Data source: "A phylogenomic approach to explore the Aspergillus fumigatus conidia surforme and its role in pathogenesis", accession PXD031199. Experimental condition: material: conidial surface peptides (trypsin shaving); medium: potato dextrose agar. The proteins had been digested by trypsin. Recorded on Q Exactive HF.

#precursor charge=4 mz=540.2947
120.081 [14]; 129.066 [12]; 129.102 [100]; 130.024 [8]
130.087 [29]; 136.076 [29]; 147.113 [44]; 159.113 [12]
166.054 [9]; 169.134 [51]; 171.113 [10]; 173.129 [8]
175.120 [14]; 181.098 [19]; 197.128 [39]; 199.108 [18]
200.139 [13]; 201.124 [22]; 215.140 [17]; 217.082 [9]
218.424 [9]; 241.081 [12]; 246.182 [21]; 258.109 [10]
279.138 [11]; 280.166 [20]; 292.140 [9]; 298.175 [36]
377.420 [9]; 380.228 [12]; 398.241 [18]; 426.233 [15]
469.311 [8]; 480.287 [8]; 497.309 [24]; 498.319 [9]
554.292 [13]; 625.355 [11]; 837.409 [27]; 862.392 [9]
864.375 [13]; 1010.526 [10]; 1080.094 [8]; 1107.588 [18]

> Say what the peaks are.
m/z 147.113: y1
m/z 246.182: y2
m/z 173.129: y3²⁺
m/z 1010.526: y9
m/z 1107.588: y10
m/z 554.292: y10²⁺
m/z 200.139: b2
m/z 398.241: b4
m/z 497.309: b5
m/z 426.233: b8²⁺
m/z 129.102: y1-H2O
m/z 130.087: y1-NH3
m/z 280.166: b3-NH3
m/z 380.228: b4-H2O
m/z 480.287: b5-NH3
m/z 469.311: a5
m/z 292.140: PGH internal
m/z 298.175: PTV internal

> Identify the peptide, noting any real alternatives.
1. KAPTVQEPVTPGHQVEDVVK, 0.99

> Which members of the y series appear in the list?
y1, y2, y3, y9 and y10.

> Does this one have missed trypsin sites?
1, namely after K1.